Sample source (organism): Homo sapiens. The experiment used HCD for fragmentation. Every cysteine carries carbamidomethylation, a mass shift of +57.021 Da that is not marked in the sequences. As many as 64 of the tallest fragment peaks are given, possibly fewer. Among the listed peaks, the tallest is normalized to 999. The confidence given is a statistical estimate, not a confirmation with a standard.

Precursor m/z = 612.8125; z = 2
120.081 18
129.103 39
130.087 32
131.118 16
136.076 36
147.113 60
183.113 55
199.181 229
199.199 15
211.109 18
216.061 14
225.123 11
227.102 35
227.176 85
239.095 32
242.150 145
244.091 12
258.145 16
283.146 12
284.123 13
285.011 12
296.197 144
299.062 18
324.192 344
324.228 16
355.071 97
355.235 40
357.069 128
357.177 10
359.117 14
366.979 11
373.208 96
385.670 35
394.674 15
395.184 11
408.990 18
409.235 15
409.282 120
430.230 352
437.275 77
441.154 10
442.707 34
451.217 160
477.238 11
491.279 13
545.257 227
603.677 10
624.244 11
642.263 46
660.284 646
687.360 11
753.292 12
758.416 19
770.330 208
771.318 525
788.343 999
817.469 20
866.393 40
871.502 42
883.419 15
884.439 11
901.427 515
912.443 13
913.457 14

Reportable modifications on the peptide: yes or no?
Yep: cyclisation to pyroglutamate on the N-terminus.

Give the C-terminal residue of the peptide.
Lysine (K).

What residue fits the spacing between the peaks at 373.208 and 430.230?
Spacing 57.022 -> glycine (G), residue mass 57.021.

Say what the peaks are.
147.113	y1 +K
373.208	y3 +PE
430.230	y4 +G
545.257	y5 +D
660.284	y6 +D
788.343	y7 +Q
394.674	y7++
901.427	y8 +I
451.217	y8++
211.109	b2 +(pyro)-QV
324.192	b3 +I
437.275	b4 +I
129.103	y1-H2O
130.087	y1-NH3
258.145	y2-H2O
770.330	y7-H2O
771.318	y7-NH3
385.670	y7-H2O++
883.419	y8-H2O
442.707	y8-NH3++
183.113	a2
296.197	a3
409.282	a4
199.181	internal II-CO
227.102	internal PE
227.176	internal II
242.150	internal IQ
244.091	internal QD
284.123	internal GPE
355.235	internal IIQ
357.177	internal IQD
359.117	internal QDD

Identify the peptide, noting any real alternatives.
(pyro)-QVIIQDDGPEK
Confidence: 0.99

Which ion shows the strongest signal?
The m/z 788.343 peak is y7, meaning the last 7 residues (QDDGPEK), charge 1+.

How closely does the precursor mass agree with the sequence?
From the calculated m/z, 612.8090, an error of +5.8 ppm follows.

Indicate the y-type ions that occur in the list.
y1, y3, y4, y5, y6, y7 and y8.